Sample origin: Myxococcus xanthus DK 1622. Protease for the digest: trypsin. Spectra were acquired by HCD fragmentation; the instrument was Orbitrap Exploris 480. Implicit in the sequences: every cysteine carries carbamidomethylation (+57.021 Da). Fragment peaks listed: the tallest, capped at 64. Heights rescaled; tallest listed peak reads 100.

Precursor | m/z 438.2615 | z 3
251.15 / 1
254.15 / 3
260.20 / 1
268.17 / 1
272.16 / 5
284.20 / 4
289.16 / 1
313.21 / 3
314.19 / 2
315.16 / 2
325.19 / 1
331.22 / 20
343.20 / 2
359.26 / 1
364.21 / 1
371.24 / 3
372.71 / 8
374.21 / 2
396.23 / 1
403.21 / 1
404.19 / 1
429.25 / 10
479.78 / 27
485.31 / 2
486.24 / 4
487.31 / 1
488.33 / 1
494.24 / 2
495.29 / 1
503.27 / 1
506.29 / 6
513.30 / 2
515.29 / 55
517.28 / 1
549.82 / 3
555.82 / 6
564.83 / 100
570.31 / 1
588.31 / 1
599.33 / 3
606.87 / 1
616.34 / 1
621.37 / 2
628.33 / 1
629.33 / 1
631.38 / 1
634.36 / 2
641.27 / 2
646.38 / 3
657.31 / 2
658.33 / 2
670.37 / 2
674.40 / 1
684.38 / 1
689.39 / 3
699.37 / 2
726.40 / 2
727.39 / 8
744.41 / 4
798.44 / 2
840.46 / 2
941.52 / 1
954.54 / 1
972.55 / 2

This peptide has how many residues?
Its length is 13 residues.

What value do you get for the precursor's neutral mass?
1311.763 Da, found by subtracting 1.00728 from the m/z and multiplying the difference by 3.

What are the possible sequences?
AIVATLGAIGDRR (prob. 0.99)

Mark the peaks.
| m/z | ion |
|---|---|
| 331.22 | y2 |
| 503.27 | y4 |
| 744.41 | y7 |
| 372.71 | y7²⁺ |
| 429.25 | y8²⁺ |
| 479.78 | y9²⁺ |
| 515.29 | y10²⁺ |
| 564.83 | y11²⁺ |
| 621.37 | y12²⁺ |
| 284.20 | b3 |
| 313.21 | y2-H2O |
| 314.19 | y2-NH3 |
| 486.24 | y4-NH3 |
| 599.33 | y5-NH3 |
| 726.40 | y7-H2O |
| 727.39 | y7-NH3 |
| 840.46 | y8-NH3 |
| 941.52 | y9-NH3 |
| 506.29 | y10-H2O²⁺ |
| 555.82 | y11-H2O²⁺ |
| 254.15 | internal VAT-H2O |
| 272.16 | internal VAT |
| 343.20 | internal ATLG |

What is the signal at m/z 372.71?
What appears at m/z 372.71 is y7²⁺, namely the last 7 residues (GAIGDRR), charge 2+.

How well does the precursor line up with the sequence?
Computed m/z 438.2614, giving +0.3 ppm error.

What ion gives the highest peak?
mz=564.83; ion=y11²⁺; description=the last 11 residues (VATLGAIGDRR), charge 2+